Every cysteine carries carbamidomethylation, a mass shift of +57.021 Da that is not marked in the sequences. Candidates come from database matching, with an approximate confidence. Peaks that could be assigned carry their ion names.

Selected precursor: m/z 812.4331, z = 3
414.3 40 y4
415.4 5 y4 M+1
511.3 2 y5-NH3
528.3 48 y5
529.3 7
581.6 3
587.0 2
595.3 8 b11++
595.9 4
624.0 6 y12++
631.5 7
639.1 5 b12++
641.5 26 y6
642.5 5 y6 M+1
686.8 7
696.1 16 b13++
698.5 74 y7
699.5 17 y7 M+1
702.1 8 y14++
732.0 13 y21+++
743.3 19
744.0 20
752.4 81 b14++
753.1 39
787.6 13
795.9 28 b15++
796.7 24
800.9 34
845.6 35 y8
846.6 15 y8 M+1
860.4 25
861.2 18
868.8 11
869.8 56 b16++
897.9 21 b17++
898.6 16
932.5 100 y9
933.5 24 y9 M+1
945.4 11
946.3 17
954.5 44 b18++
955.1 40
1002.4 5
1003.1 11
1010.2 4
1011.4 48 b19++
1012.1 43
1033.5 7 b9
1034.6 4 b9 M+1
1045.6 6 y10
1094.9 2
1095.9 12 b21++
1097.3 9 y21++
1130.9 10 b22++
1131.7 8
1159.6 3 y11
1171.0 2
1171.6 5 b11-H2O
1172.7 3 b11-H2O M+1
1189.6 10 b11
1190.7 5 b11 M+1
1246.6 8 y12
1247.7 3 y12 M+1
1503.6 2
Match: ELPGCHILLGVSNISFGLNPAAR
P(correct): 99%
Modifications: only the fixed ones | Theoretical neutral mass: 2434.2791 Da | Mass error: -0.7 ppm | Intensity explained: 67% | Neutral mass: 2434.277 Da | Termini: one end was not made by the enzyme

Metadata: The study covers Synechococcus sp. and Picosynechococcus sp. PCC 7002. Digested with trypsin. The instrument in this experiment was Q Exactive HF-X. Fragments were measured at unit resolution, so match them within 0.5 m/z.